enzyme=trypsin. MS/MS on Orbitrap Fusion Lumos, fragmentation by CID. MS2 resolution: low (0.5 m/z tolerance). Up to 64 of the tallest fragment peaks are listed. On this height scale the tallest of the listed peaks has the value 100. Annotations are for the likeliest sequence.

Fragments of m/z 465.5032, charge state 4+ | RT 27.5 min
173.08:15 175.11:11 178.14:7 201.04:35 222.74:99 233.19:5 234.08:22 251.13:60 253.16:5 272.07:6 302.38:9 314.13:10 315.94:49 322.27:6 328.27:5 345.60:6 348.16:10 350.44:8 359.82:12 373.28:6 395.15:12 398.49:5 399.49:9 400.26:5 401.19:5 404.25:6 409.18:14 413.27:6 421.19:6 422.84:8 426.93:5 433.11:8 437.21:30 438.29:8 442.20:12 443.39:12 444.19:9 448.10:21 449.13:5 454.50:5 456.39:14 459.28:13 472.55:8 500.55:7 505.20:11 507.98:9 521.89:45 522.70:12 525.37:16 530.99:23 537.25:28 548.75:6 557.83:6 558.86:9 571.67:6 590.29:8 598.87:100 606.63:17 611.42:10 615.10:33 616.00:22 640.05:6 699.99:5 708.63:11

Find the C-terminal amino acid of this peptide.
R (arginine).

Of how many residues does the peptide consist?
Peptide length = 17 residues.

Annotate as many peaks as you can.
{"y1 +R": 175.11, "y3++ +LR": 222.74, "y9++": 521.89, "y11++ +SV": 615.10, "y15+++": 537.25, "b2 +LH": 251.13, "b3 +A": 322.27, "b4 +D": 437.21, "b7++ +GHS": 359.82, "b11++": 557.83, "b14++ +DAD": 708.63, "y2-NH3": 314.13, "b2-H2O": 233.19, "y5++ or b6++": 315.94, "b8++ or a4": 409.18, "b4 iso1": 438.29}

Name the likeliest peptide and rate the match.
1) LHADGHSVVVVDADLRR [99%]